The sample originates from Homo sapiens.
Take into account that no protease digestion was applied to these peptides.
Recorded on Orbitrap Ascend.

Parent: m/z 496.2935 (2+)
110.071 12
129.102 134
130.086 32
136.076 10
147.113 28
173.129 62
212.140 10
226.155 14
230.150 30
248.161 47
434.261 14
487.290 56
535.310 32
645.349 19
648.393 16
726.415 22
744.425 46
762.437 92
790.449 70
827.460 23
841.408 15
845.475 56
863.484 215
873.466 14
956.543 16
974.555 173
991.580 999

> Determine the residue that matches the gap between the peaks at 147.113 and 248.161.
The peaks are 101.048 apart, matching threonine (T) with residue mass 101.048.

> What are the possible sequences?
KTNLTSVTK (prob. 99%)

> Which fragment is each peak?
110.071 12 n/a
129.102 134 y1-H2O+
130.086 32 y1-NH3+
136.076 10 n/a
147.113 28 y1+
173.129 62 n/a
212.140 10 b2-H2O+
226.155 14 n/a
230.150 30 b2+
248.161 47 y2+
434.261 14 y4+
487.290 56 precursor-H2O++
535.310 32 y5+
645.349 19 n/a
648.393 16 y6+
726.415 22 b7-H2O+
744.425 46 b7+
762.437 92 y7+
790.449 70 n/a
827.460 23 b8-H2O+
841.408 15 n/a
845.475 56 b8+
863.484 215 y8+
873.466 14 n/a
956.543 16 n/a
974.555 173 n/a
991.580 999 precursor+

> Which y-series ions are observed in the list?
y1, y2, y4, y5, y6, y7 and y8.

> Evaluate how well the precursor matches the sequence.
m/z (calc) = 496.2928; error = +1.5 ppm.